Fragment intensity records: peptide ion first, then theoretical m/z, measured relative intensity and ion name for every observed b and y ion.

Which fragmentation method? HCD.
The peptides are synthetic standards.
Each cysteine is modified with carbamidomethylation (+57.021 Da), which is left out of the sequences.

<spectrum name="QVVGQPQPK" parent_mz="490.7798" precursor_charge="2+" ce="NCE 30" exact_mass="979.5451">
<mzs>147.1128 228.1343 244.1656 327.2027 377.2163 469.2769 654.3569 753.4254</mzs>
<intensities>171 183 470 39 74 717 619 999</intensities>
<ion>"y1" "b2" "y2" "b3" "y7^2+" "y4" "y6" "y7"</ion>
</spectrum>

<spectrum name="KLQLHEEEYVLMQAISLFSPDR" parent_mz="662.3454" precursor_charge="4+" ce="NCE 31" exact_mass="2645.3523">
<mzs>175.1190 387.1987 474.2307 505.2621 571.6274 585.7931 621.2991 635.3273 638.3328 691.8694 734.3832 757.3896 821.4152 821.4189 856.9374 913.4795 934.4993 1005.5364 1007.5156 1170.5790 1269.6473 1382.7314</mzs>
<intensities>67 128 345 30 85 145 782 616 50 799 224 273 999 999 322 41 127 84 58 33 80 64</intensities>
<ion>"y1" "y3" "y4" "b12^3+" "b14^3+" "b9^2+" "y5" "b10^2+" "b16^3+" "b11^2+" "y6" "b12^2+" "y7" "b13^2+" "b14^2+" "b15^2+" "y8" "y9" "b8" "b9" "b10" "b11"</ion>
</spectrum>

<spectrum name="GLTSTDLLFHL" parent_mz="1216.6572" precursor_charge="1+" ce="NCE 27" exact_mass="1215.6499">
<mzs>269.1608 416.2292 529.3133 575.2672 642.3973 688.3512 757.4243 801.4352 945.5040 948.5037 1046.5516 1085.5626</mzs>
<intensities>484 635 335 135 273 355 110 343 88 344 78 999</intensities>
<ion>"y2" "y3" "y4" "b6" "y5" "b7" "y6" "b8" "y8" "b9" "y9" "b10"</ion>
</spectrum>

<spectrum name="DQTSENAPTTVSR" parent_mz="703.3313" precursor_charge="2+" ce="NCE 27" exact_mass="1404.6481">
<mzs>175.1190 244.0928 262.1510 330.6874 345.1405 361.2194 432.1725 462.2671 487.7487 561.2151 563.3148 581.7886 645.8179 660.3675 675.2580 731.4046 746.2952 845.4476 944.3956 974.4902 1061.5222 1162.5698</mzs>
<intensities>41 552 232 10 209 80 53 68 5 30 40 51 5 999 30 300 165 443 5 220 382 307</intensities>
<ion>"y1" "b2" "y2" "y6^2+" "b3" "y3" "b4" "y4" "y9^2+" "b5" "y5" "y11^2+" "y12^2+" "y6" "b6" "y7" "b7" "y8" "b9" "y9" "y10" "y11"</ion>
</spectrum>

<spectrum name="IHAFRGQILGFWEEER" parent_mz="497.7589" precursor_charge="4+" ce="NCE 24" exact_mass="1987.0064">
<mzs>175.1190 217.1057 251.1503 281.6270 304.1616 322.1874 374.6667 405.7221 433.2041 448.2009 462.2641 476.2629 518.8062 547.3169 562.2467 620.8511 625.3569 653.8250 713.8907 748.3260 778.4120 810.4370 923.5210 952.4159 1093.6265 1240.6949</mzs>
<intensities>94 11 101 15 128 14 206 61 555 21 132 104 123 999 813 896 14 13 213 173 35 29 24 21 105 29</intensities>
<ion>"y1" "y3^2+" "b2" "y4^2+" "y2" "b3" "y5^2+" "b7^2+" "y3" "y6^2+" "b8^2+" "b12^3+" "b9^2+" "b10^2+" "y4" "b11^2+" "b5" "y10^2+" "b12^2+" "y5" "b13^2+" "b7" "b8" "y7" "b10" "b11"</ion>
</spectrum>

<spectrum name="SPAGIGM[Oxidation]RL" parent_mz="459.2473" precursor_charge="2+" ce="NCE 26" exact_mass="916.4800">
<mzs>132.1019 185.0921 256.1292 288.2030 303.1756 313.1506 331.6863 367.2049 393.7000 415.7313 426.2347 435.2384 483.2562 492.2599 605.3439 630.2916 662.3654 733.4025 786.3927 830.4553</mzs>
<intensities>7 452 297 19 35 236 16 67 47 999 160 37 11 641 163 4 620 557 3 20</intensities>
<ion>"y1" "b2" "b3" "y2" "y5^2+" "b4" "y6^2+" "y7^2+" "b8^2+" "y8^2+" "b5" "y3" "b6" "y4" "y5" "b7" "y6" "y7" "b8" "y8"</ion>
</spectrum>

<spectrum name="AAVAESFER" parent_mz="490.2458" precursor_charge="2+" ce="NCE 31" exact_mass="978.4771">
<mzs>143.0815 175.1190 242.1499 304.1616 313.1870 419.2087 442.2296 451.2299 538.2620 667.3046 738.3417 837.4101 908.4472</mzs>
<intensities>264 181 253 65 62 46 21 69 328 535 999 313 24</intensities>
<ion>"b2" "y1" "b3" "y2" "b4" "y7^2+" "b5" "y3" "y4" "y5" "y6" "y7" "y8"</ion>
</spectrum>

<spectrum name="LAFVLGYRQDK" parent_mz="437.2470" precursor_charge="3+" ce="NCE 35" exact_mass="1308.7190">
<mzs>147.1128 185.1284 332.1969 355.1850 383.6957 440.2378 489.7720 546.2994 563.3062 598.8248 709.3628 766.3842 879.4683 978.5367</mzs>
<intensities>353 344 57 43 168 639 290 55 211 227 132 891 999 221</intensities>
<ion>"y1" "b2" "b3" "y5^2+" "y6^2+" "y7^2+" "y8^2+" "y4" "y9^2+" "y10^2+" "y5" "y6" "y7" "y8"</ion>
</spectrum>

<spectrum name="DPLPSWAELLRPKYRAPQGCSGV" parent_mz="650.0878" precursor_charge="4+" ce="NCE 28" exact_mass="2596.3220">
<mzs>118.0863 175.1077 213.0870 262.1397 326.1711 423.2238 510.2558 610.9930 634.6720 639.8457 664.3669 688.3721 696.6984 725.7091 726.0602 738.3804 758.0601 779.4038 794.9225 795.7547 808.4145 827.4216 828.1057 851.4645 915.9858 951.5043 1044.5441 1088.0601</mzs>
<intensities>187 155 321 58 364 19 12 12 9 9 12 11 26 43 52 28 999 36 26 81 43 129 111 29 39 79 58 88</intensities>
<ion>"y1" "y2" "b2" "y3" "b3" "b4" "b5" "y16^3+" "y17^3+" "b11^2+" "b17^3+" "b12^2+" "y18^3+" "y19^3+" "b19^3+" "y13^2+" "y20^3+" "b20^3+" "y14^2+" "y21^3+" "b21^3+" "b22^3+" "y22^3+" "y15^2+" "y16^2+" "y17^2+" "y18^2+" "y19^2+"</ion>
</spectrum>

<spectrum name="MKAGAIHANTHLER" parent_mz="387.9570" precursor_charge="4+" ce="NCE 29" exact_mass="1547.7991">
<mzs>175.1190 209.1264 260.1427 277.6559 304.1616 326.5019 328.1797 355.1943 364.1966 385.2012 388.2013 406.8828 417.2456 420.7198 430.5618 459.2384 473.2601 489.2492 545.7913 554.3045 581.3098 609.8206 645.3391 655.3522 769.3951 840.4323</mzs>
<intensities>200 32 61 91 78 277 38 131 177 56 772 307 302 325 999 111 441 887 162 115 50 308 310 66 133 127</intensities>
<ion>"y1" "y3^2+" "b2" "y4^2+" "y2" "y8^3+" "y5^2+" "b7^2+" "y9^3+" "y6^2+" "b4" "y11^3+" "y3" "y7^2+" "y12^3+" "b5" "y13^3+" "y8^2+" "y9^2+" "y4" "y10^2+" "y11^2+" "y12^2+" "y5" "y6" "y7"</ion>
</spectrum>

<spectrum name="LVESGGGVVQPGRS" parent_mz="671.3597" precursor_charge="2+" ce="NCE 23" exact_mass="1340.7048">
<mzs>213.1598 262.1510 319.1725 342.2024 400.2247 416.2252 428.7354 429.2344 457.2462 486.2558 500.7621 543.2773 544.2838 565.2834 600.2988 614.8177 618.8384 643.3522 699.3672 742.4206 798.4356 799.4421 856.4636 913.4850 926.4942 1000.5170 1023.5469 1080.5684 1129.5596 1228.6281</mzs>
<intensities>409 9 20 177 2 999 1 76 16 41 19 32 340 275 50 44 81 275 145 37 103 86 85 114 166 163 3 1 178 5</intensities>
<ion>"b2" "y2" "y3" "b3" "y8^2+" "y4" "y9^2+" "b4" "y10^2+" "b5" "y11^2+" "b6" "y5" "y12^2+" "b7" "y13^2+" "b13^2+" "y6" "b8" "y7" "b9" "y8" "y9" "y10" "b10" "y11" "b11" "b12" "y12" "y13"</ion>
</spectrum>